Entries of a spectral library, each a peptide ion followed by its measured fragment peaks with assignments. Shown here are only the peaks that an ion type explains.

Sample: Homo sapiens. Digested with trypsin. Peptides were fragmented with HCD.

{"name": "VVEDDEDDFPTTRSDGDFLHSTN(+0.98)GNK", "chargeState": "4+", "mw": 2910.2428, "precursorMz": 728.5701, "mz": [102.055,110.071,120.081,129.102,130.086,147.113,171.149,199.144,318.176,342.092,360.104,379.675,433.203,475.133,534.252,621.286,665.641,665.978,758.341,823.680,862.035,905.036,905.378,915.916,924.428,997.946,1055.459,1177.511,1235.011], "intensity": [1304,1776,1678,2053,1027,2418,9999,4389,1493,1615,1102,1318,659,436,474,2070,604,1349,1615,604,412,601,1544,613,4475,1390,417,493,475], "annotation": ["E immonium","H immonium","F immonium","y1-H2O","y1-NH3","y1","a2","b2","y3","internal EDD-H2O","internal EDD","y7(2+)","y4","internal DDED","y5","y6","y18(3+)","y18(3+) 13C","y7","y22(3+)","y23(3+)","y24(3+)","y24(3+) 13C","y17-NH3(2+)","y17(2+)","y18(2+)","y19(2+)","y21(2+)","y22(2+)"]}
Confidence: 0.98

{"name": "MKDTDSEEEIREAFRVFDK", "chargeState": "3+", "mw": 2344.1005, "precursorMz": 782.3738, "mz": [104.053,120.081,129.102,147.113,217.080,243.116,244.129,260.143,262.141,357.159,375.169,591.243,640.858,695.993,738.692,739.027,769.899,776.373,776.703,834.423,869.430,877.939,926.943,927.443,935.451,976.974,977.467,985.976,1034.489,1034.983,1043.492,1065.403,1099.026,1107.535,1108.040], "intensity": [1288,266,9999,255,155,320,157,1429,210,197,948,465,979,213,1595,2948,363,366,1035,256,180,1815,161,214,924,208,292,2154,907,1798,8124,170,238,761,1219], "annotation": ["M immonium","F immonium","y1-H2O","y1","internal DT","b2-NH3","y2-H2O","b2","y2","b3-H2O","b3","b5","y10(2+)","y17(3+)","y18(3+)","y18(3+) 13C","y12(2+)","p-H2O(3+)","p-NH3(3+)","y13(2+)","y14-NH3(2+)","y14(2+)","y15-NH3(2+)","y15-NH3(2+) 13C","y15(2+)","y16-H2O(2+)","y16-NH3(2+)","y16(2+)","y17-H2O(2+)","y17-NH3(2+)","y17(2+)","b9","y18-NH3(2+)","y18(2+)","y18(2+) 13C"]}
Confidence: 0.99